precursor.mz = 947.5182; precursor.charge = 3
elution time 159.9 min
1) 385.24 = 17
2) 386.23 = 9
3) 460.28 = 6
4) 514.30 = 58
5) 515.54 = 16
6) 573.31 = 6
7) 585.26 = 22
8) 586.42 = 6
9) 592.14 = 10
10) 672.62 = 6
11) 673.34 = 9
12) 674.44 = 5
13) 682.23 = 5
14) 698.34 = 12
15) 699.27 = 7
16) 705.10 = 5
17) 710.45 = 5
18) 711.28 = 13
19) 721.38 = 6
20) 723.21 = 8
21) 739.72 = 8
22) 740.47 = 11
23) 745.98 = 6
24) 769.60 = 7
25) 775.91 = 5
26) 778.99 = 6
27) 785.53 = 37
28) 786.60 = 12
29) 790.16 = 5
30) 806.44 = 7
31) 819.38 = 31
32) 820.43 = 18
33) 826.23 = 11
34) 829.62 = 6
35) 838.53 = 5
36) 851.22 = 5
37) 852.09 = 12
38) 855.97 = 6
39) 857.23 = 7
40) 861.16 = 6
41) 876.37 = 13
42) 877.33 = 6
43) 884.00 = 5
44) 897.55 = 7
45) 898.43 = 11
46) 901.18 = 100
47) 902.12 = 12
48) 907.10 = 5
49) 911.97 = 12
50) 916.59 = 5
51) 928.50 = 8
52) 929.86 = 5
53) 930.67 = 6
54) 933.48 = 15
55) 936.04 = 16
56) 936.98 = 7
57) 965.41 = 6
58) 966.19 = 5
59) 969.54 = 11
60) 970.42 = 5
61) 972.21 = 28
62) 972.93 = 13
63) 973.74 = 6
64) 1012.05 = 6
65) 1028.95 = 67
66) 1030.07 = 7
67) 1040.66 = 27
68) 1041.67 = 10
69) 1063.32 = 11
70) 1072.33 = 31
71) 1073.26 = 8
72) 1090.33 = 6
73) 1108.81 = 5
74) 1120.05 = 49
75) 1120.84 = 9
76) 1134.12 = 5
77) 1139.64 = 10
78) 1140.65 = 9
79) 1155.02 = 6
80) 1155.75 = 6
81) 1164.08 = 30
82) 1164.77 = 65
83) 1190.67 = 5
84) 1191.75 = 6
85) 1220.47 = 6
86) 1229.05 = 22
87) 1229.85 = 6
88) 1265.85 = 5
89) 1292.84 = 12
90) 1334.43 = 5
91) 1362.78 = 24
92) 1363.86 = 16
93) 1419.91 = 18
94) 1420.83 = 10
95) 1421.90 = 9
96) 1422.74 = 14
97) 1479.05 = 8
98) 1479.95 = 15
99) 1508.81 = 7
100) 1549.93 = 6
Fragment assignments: 385.24 [y3]; 514.30 [y4]; 585.26 [y5]; 698.34 [y6]; 785.53 [y7]; 898.43 [y8]; 969.54 [y9]; 1040.66 [y10]; 1139.64 [y11]; 711.28 [y14^2+]; 1549.93 [y16]; 826.23 [y17^2+]; 460.28 [b2]; 573.31 [b3]; 819.38 [b5]; 876.37 [b6]; 933.48 [b7]; 1190.67 [b9]; 1362.78 [b11]; 1419.91 [b12]; 901.18 [b16^2+]; 972.21 [b18^2+]; 1028.95 [b19^2+]; 1072.33 [b20^2+]; 1164.08 [b22^2+]; 1229.05 [b23^2+]; 1063.32 [b20-H2O^2+]; 586.42 [y5 iso1]; 699.27 [y6 iso1]; 786.60 [y7 iso1]; 820.43 [b5 iso1]; 877.33 [b6 iso1]; 970.42 [y9 iso1]; 1041.67 [y10 iso1]; 1140.65 [y11 iso1]; 1363.86 [b11 iso1]; 1420.83 [b12 iso1]
Sequence: [TMT6plex]-VMLFVGGPC[Carbamidomethyl]TAGPGQVAALSLAEPIR (prob. 99%)
Chemical formula: C124[13C]4H211N32[15N]O35S2 | Theoretical neutral mass: 2839.5291 Da | Precursor error: +1.3 ppm | Bond coverage: 18 of 25 | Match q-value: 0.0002 | Taxon: Paratrimastix pyriformis

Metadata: The origin of the sample is Paratrimastix pyriformis. Peptides were generated by digestion with trypsin. The mass spectrometer used was Orbitrap Fusion, with CID as the fragmentation method. MS2 resolution: low (0.5 m/z tolerance).